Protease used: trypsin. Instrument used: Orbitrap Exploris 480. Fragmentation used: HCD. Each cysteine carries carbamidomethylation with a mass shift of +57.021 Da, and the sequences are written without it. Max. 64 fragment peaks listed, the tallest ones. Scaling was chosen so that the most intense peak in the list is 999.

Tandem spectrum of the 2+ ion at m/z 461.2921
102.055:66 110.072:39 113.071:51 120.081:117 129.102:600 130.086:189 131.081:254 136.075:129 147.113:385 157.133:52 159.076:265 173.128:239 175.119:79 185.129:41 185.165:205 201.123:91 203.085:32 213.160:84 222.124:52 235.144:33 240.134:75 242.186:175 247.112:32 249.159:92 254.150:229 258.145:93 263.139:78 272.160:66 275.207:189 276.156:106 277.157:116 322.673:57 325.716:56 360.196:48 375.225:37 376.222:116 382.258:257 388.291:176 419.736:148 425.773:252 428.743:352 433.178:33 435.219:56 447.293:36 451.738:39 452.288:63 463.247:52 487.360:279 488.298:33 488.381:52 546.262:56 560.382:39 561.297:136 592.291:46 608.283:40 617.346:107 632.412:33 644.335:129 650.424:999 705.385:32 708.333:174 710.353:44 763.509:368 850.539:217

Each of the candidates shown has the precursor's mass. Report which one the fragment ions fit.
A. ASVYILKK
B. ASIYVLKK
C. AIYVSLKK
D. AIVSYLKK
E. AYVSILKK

It's B: ASIYVLKK.

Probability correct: 0.99
Marked peaks:
- y1-18, 129.102
- y1-17, 130.086
- a2, 131.081
- Y immonium, 136.075
- y1, 147.113
- b2, 159.076
- internal-SI-28, 173.128
- internal-VL-28, 185.165
- internal-SI, 201.123
- internal-VL, 213.160
- internal-YV-28, 235.144
- internal-LK, 242.186
- internal-IY-28, 249.159
- b3-18, 254.150
- internal-YV, 263.139
- b3, 272.160
- y2, 275.207
- internal-IY, 277.157
- y5^2+, 325.716
- internal-IYV, 376.222
- y6^2+, 382.258
- y3, 388.291
- y7^2+, 425.773
- b4, 435.219
- p-18^2+, 452.288
- y4, 487.360
- y5, 650.424
- y6, 763.509
- y7, 850.539